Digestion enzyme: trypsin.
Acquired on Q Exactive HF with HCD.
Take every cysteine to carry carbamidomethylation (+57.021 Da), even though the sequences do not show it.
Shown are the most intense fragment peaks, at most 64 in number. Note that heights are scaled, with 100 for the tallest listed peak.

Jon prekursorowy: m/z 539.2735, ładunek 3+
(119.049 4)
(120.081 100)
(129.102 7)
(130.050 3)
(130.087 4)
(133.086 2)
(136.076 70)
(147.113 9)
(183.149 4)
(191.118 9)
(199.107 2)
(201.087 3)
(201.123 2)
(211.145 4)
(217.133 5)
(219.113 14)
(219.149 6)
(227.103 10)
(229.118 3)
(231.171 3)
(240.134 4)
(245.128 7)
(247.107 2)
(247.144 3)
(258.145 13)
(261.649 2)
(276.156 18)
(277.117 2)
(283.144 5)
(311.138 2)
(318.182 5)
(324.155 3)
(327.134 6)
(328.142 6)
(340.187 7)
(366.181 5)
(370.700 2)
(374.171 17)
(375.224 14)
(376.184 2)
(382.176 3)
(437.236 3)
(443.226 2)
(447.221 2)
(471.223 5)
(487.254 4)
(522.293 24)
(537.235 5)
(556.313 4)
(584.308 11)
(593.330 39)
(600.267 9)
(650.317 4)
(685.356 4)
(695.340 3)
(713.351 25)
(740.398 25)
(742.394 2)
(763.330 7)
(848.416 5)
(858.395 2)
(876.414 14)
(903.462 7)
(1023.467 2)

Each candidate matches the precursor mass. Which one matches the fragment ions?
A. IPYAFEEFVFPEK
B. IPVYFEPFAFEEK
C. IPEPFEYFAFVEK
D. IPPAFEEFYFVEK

The peptide is IPEPFEYFAFVEK (C).

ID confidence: confident
What each peak is: 147.113 = y1, 276.156 = y2, 375.224 = y3, 522.293 = y4, 261.649 = y4^2, 593.330 = y5, 740.398 = y6, 370.700 = y6^2, 903.462 = y7, 211.145 = b2, 340.187 = b3, 437.236 = b4, 584.308 = b5, 713.351 = b6, 876.414 = b7, 129.102 = y1-H2O, 130.087 = y1-NH3, 258.145 = y2-H2O, 443.226 = y7-H2O^2, 695.340 = b6-H2O, 858.395 = b7-H2O, 183.149 = a2, 556.313 = a5, 685.356 = a6, 848.416 = a7, 191.118 = int FA-CO, 199.107 = int PE-CO, 201.123 = int VE-CO, 217.133 = int PF-CO, 219.113 = int FA, 219.149 = int FV-CO, 227.103 = int PE, 229.118 = int VE, 245.128 = int PF, 247.144 = int FV, 277.117 = int FE, 283.144 = int YF-CO, 311.138 = int YF, 318.182 = int AFV, 324.155 = int PEP, 366.181 = int FAF, 374.171 = int EPF, 376.184 = int FVE, 382.176 = int YFA, 447.221 = int AFVE, 471.223 = int PEPF, 537.235 = int PFEY, 600.267 = int PEPFE, 763.330 = int PEPFEY, 120.081 = Imm-F, 136.076 = Imm-Y